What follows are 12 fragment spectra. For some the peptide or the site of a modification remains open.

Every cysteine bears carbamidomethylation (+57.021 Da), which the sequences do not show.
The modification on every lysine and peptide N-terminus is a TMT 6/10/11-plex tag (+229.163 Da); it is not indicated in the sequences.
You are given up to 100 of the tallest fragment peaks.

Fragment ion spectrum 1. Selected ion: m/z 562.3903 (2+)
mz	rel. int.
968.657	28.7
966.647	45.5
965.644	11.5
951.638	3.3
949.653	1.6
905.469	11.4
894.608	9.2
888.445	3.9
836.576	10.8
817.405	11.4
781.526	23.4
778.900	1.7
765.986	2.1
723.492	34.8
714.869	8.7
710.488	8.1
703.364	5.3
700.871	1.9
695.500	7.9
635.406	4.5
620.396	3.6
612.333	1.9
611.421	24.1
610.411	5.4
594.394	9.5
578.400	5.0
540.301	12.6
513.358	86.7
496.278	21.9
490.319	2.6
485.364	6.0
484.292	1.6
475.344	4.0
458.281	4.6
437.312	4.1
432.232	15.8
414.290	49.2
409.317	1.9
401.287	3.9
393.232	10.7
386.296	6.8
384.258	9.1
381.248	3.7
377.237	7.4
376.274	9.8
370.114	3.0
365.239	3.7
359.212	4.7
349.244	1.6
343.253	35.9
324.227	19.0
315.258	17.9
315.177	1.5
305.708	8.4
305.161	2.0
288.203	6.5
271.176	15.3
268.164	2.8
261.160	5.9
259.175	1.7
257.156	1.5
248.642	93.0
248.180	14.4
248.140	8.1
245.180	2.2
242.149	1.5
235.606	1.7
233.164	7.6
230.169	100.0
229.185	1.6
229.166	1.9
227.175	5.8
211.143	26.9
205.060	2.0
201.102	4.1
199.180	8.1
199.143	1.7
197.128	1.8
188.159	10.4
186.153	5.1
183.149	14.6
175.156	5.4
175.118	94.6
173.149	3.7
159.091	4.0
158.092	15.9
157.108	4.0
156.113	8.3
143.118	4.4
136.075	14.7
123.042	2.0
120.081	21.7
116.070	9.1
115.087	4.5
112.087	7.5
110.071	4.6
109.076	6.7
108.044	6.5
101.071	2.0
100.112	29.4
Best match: IPVALLIR
Assignment confidence: possible
Explained peaks:
175.118 → y1
288.203 → y2
401.287 → y3
781.526 → y7
343.253 → b1
610.411 → b4
723.492 → b5
836.576 → b6
949.653 → b7
157.108 → y1-18
158.092 → y1-17
271.176 → y2-17
384.258 → y3-17
315.258 → a1
695.500 → a5
268.164 → internal PVA
381.248 → internal PVAL
112.087 → immonium R-17
230.169 → cleaved tag

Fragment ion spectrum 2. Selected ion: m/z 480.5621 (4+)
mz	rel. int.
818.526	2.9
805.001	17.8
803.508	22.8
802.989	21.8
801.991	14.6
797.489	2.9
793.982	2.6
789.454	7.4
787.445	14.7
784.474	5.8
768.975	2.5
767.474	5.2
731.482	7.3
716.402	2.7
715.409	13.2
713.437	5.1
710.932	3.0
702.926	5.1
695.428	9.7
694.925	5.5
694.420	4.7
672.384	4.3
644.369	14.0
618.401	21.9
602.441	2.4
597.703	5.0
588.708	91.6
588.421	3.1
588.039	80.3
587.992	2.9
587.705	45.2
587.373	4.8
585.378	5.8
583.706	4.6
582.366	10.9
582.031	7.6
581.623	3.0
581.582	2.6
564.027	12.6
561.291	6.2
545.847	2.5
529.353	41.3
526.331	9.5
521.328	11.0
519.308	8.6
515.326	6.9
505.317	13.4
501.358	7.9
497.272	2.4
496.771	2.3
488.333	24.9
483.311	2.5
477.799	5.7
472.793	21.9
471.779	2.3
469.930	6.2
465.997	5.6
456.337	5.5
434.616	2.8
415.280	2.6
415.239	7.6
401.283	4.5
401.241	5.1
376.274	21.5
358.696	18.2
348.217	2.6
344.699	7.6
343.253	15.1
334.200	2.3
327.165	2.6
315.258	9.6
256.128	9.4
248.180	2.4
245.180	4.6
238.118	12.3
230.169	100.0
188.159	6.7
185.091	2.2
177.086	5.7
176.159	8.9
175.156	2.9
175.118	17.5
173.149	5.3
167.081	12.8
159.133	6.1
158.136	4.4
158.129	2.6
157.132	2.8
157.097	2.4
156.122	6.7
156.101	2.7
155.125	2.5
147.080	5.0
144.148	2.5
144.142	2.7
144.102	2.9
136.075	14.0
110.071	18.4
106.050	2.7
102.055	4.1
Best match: LKEDKLEK
Assignment confidence: probable
Explained peaks:
376.274 → y1
505.317 → y2
618.401 → y3
488.333 → y4^2+
545.847 → y5^2+
526.331 → y7^3+
343.253 → b1
415.280 → b3^2+
472.793 → b4^2+
434.616 → b5^3+
515.326 → b7^3+
315.258 → a1
102.055 → immonium E
230.169 → cleaved tag

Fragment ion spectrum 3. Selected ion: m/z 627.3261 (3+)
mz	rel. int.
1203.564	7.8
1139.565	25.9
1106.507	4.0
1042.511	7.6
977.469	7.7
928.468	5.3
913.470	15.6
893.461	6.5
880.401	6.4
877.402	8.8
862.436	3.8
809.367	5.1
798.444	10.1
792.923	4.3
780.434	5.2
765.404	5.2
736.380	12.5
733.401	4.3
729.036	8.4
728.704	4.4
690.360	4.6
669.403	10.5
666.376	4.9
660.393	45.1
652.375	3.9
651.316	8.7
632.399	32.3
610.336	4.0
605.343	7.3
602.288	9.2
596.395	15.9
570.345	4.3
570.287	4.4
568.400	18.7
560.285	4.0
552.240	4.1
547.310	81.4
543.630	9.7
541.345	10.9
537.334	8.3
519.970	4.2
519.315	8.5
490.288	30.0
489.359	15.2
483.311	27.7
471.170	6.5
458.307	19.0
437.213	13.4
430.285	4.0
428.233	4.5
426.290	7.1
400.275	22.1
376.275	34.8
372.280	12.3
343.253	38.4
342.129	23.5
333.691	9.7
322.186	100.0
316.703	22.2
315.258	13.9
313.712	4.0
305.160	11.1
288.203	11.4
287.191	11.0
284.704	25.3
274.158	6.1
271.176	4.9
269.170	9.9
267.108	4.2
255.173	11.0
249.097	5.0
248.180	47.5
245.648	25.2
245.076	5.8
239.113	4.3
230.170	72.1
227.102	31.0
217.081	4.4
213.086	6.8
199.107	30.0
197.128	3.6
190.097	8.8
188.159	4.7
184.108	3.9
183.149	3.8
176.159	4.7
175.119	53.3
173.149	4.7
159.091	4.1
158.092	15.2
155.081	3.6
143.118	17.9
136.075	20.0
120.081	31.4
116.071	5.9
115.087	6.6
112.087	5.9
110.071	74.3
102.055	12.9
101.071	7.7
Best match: not identified

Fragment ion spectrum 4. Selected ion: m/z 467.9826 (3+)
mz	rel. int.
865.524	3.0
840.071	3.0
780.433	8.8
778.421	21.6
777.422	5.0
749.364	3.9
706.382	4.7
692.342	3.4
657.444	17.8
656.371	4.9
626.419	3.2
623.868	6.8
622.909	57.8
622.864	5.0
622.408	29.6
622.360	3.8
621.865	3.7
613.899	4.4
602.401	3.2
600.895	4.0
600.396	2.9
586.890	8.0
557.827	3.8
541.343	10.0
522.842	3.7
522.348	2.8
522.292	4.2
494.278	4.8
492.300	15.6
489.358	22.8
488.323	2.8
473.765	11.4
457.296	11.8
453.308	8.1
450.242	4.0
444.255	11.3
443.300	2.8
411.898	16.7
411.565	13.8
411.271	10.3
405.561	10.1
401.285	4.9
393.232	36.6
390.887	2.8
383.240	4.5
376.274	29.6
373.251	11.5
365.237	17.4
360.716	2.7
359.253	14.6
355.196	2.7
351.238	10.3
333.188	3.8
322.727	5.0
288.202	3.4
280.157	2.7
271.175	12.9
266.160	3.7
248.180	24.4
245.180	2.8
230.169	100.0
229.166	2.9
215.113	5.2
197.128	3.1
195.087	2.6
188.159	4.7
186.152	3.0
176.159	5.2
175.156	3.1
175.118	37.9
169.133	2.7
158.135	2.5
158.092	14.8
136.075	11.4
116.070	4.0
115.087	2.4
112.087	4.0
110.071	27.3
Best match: no reliable match

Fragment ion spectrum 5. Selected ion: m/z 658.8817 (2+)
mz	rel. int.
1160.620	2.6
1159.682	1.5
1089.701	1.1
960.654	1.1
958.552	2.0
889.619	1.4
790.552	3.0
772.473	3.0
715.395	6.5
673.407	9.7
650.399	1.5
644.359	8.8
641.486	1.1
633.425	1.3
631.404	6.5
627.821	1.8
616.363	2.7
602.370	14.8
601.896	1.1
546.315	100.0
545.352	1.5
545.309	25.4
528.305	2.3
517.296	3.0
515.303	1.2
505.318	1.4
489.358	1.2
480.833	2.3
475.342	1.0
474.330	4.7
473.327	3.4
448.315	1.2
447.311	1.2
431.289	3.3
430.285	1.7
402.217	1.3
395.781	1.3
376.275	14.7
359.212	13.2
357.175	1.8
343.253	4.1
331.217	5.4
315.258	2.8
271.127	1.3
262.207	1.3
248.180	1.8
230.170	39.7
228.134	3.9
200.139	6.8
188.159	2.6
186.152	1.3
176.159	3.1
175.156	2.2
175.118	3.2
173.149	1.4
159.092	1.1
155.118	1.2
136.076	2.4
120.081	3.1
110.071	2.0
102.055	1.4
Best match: EWVAPEK
Assignment confidence: probable
Explained peaks:
376.275 → y1
505.318 → y2
602.370 → y3
673.407 → y4
772.473 → y5
958.552 → y6
359.212 → b1
644.359 → b3
715.395 → b4
331.217 → a1
517.296 → a2
616.363 → a3
102.055 → immonium E
159.092 → immonium W
230.170 → cleaved tag

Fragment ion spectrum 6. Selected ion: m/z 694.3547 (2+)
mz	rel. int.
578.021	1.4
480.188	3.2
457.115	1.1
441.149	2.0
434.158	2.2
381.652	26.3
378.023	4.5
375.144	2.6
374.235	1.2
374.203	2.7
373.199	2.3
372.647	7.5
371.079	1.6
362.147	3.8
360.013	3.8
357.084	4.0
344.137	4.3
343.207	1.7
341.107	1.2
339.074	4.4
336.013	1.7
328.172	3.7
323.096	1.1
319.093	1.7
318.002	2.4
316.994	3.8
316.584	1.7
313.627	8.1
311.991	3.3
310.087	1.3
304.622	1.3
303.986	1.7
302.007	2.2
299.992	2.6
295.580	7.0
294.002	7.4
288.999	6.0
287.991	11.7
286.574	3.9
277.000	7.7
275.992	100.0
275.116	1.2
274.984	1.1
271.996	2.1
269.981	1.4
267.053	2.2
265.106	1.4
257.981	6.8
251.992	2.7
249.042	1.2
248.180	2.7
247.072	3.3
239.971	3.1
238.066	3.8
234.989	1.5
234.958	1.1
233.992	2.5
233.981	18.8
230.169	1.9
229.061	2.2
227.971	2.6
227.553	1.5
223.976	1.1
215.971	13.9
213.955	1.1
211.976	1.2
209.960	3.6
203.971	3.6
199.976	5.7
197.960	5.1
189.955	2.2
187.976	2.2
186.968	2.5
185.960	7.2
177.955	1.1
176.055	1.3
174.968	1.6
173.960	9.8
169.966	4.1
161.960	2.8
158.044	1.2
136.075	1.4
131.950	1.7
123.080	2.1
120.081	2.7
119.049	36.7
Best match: no reliable match

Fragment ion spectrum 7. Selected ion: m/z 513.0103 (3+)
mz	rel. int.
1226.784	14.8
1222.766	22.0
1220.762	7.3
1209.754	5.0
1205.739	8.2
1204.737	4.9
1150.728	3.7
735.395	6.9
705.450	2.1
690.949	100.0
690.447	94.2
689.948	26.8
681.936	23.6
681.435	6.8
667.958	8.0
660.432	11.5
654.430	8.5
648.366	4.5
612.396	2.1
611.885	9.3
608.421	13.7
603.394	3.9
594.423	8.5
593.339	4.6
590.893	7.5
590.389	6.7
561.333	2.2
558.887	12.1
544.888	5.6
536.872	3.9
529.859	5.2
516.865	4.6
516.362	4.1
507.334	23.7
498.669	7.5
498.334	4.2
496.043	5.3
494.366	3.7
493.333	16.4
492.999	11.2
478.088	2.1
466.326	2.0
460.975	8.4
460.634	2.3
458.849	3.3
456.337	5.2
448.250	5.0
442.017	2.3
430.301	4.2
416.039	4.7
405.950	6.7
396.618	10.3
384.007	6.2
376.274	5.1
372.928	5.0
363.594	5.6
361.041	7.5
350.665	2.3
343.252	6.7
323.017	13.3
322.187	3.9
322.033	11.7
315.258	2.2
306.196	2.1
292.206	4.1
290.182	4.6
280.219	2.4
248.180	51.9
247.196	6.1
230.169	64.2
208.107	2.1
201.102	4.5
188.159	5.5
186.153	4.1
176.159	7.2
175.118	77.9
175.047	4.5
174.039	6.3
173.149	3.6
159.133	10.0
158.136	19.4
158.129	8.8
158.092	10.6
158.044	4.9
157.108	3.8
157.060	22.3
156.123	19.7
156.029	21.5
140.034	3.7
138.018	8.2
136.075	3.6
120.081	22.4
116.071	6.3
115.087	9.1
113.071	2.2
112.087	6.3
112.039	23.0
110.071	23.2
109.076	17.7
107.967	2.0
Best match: KKATVFR
Assignment confidence: likely
Explained peaks:
175.118 → y1
322.187 → y2
593.339 → y5
558.887 → b4^2+
608.421 → b5^2+
157.108 → y1-18
158.092 → y1-17
507.334 → p-17^3+
112.087 → immonium R-17
120.081 → immonium F
230.169 → cleaved tag

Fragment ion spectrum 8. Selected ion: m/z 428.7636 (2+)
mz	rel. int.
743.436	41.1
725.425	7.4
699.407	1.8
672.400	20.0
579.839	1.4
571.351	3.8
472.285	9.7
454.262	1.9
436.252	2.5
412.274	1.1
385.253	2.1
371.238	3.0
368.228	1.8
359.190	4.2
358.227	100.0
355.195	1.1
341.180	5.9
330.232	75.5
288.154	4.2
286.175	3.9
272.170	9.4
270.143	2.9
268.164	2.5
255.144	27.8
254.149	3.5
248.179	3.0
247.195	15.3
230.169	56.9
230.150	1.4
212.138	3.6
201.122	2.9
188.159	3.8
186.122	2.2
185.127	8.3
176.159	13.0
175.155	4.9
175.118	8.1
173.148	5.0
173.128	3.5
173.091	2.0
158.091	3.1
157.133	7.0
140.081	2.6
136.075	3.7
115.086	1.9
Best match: not identified

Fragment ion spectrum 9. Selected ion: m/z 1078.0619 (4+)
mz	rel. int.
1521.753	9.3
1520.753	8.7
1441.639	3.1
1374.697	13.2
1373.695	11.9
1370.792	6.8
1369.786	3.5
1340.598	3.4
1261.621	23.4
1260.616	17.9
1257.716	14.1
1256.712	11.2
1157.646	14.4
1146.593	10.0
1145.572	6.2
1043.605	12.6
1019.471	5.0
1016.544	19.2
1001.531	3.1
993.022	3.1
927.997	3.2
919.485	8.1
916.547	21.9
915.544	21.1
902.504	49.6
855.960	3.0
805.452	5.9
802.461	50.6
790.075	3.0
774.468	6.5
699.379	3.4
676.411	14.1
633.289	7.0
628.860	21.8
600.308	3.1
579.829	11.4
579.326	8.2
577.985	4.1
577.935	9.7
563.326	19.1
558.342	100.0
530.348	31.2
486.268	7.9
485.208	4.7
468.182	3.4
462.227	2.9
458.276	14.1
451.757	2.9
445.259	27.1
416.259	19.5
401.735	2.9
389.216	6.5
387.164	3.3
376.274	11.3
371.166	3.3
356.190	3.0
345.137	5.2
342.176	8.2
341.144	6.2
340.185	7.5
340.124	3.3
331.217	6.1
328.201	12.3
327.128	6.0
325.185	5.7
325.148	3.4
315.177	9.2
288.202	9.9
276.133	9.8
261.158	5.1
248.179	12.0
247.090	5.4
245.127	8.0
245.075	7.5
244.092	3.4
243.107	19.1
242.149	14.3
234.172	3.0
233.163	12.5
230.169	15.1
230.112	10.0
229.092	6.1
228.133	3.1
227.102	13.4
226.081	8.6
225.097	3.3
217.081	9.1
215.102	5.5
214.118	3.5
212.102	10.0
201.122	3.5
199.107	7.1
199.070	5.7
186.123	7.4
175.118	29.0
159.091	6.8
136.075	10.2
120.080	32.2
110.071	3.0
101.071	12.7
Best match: none found

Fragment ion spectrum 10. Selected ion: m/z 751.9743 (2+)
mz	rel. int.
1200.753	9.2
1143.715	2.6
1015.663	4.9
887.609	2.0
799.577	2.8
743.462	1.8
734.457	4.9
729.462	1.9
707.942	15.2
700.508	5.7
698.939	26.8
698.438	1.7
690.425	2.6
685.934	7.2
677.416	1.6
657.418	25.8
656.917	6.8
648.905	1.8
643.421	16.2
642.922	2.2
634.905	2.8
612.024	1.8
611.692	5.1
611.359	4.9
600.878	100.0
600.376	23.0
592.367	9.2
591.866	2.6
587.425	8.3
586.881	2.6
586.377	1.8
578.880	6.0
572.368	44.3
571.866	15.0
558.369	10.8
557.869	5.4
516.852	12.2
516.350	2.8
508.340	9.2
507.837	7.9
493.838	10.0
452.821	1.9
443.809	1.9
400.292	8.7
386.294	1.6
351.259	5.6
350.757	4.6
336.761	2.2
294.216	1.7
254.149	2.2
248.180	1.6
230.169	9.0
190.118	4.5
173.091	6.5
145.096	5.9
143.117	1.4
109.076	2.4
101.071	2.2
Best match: no peptide assigned

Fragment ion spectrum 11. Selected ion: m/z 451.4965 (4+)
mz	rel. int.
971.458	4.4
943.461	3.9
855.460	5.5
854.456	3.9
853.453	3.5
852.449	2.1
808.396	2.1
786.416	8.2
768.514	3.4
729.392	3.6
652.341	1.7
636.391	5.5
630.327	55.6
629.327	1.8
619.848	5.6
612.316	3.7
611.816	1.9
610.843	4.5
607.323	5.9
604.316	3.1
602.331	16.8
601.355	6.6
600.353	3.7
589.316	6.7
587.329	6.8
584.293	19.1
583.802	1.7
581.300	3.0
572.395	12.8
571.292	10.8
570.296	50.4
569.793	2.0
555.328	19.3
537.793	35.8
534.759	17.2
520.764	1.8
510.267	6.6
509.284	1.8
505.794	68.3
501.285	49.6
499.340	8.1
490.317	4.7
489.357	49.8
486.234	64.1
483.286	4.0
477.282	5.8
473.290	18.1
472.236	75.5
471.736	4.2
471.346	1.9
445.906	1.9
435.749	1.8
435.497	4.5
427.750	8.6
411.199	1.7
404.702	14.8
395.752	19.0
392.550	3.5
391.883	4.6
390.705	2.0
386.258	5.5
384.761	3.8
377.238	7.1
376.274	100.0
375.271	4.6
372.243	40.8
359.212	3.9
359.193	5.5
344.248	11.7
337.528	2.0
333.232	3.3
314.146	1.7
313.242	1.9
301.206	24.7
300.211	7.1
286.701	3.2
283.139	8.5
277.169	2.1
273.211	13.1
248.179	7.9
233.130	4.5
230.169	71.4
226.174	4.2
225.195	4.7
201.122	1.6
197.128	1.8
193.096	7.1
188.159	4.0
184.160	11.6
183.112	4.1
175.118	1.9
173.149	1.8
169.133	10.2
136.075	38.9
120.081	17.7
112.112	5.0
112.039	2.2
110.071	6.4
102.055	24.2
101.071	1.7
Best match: AAM[Oxidation]VVSEEDHLK
Assignment confidence: unlikely
Explained peaks:
376.274 → y1
489.357 → y2
435.749 → y5^2+
301.206 → b1
372.243 → b2
471.346 → y2-18
853.453 → y5-17
273.211 → a1
344.248 → a2
435.497 → p-64^4+
102.055 → immonium E
110.071 → immonium H
230.169 → cleaved tag

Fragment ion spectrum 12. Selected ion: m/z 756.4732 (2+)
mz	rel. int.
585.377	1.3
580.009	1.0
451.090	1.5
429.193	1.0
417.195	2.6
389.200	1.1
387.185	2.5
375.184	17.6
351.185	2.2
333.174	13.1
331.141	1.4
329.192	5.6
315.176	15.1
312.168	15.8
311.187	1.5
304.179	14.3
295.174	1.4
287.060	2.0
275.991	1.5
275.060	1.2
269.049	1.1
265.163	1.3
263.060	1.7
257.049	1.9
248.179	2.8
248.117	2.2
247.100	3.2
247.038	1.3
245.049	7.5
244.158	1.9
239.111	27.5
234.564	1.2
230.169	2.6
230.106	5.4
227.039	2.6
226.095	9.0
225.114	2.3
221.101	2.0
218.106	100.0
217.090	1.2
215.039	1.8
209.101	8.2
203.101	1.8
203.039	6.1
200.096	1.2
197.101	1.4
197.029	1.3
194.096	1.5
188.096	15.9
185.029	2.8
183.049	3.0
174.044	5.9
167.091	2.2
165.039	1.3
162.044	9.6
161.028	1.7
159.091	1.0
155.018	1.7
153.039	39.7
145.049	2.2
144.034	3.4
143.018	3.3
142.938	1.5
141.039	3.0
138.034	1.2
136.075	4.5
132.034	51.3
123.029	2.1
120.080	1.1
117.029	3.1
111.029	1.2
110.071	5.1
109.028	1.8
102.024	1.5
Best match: unidentified

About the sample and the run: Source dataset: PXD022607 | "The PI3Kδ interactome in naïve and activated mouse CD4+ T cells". This one is from Mus musculus. Recorded for this sample: material: CD4+ T cell blasts; extract: streptavidin affinity purification; mixed: p110δ-AviTag vs control pull-down, unstimulated vs TCR-stimulated. Proteins were subjected to digestion with trypsin. Instrument = Q Exactive Plus; fragmentation = HCD.